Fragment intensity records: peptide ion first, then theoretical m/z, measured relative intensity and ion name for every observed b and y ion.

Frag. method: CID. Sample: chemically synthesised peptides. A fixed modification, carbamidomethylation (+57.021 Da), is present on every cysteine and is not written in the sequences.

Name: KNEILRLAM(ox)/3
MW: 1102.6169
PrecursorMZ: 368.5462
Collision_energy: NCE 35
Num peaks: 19
122.076 1 b2++
166.053 13 y1
186.598 1 b3++
243.140 1 b4++
243.145 1 b2
253.641 1 y4++
299.682 1 b5++
350.174 5 y3
372.188 4 b3
377.732 16 b6++
431.247 1 y7++
469.793 100 b8++
485.272 11 b4
488.268 1 y8++
506.276 13 y4
598.356 1 b5
619.360 9 y5
732.444 1 y6
754.457 1 b6

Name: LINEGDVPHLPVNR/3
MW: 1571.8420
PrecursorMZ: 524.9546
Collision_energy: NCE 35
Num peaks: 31
175.119 1 y1
227.175 6 b2
243.145 1 y4++
289.162 1 y2
299.687 1 y5++
341.218 1 b3
368.217 1 y6++
388.230 1 y3
416.743 3 y7++
466.277 4 y8++
470.261 2 b4
485.283 3 y4
488.248 1 b9++
544.790 1 b10++
552.301 6 y10++
593.317 1 b11++
598.367 1 y5
616.823 3 y11++
642.309 1 b6
673.844 100 y12++
730.386 4 y13++
735.426 1 y6
741.378 1 b7
832.479 2 y7
838.430 1 b8
931.547 1 y8
975.489 1 b9
1046.574 1 y9
1088.573 1 b10
1103.596 1 y10
1232.638 1 y11

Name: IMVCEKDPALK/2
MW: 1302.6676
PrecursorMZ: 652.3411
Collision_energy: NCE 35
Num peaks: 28
245.132 4 b2
260.197 5 y2
272.160 1 y5++
331.234 2 y3
336.208 1 y6++
344.200 1 b3
381.188 1 b6++
400.729 1 y7++
428.287 91 y4
480.745 6 y8++
487.228 1 b8++
504.231 1 b4
522.746 1 b9++
530.279 17 y9++
543.314 4 y5
579.288 1 b10++
595.799 11 y10++
633.273 5 b5
671.409 5 y6
761.368 3 b6
800.451 6 y7
876.395 100 b7
960.482 10 y8
973.448 1 b8
1044.485 4 b9
1059.550 9 y9
1157.569 7 b10
1190.591 1 y10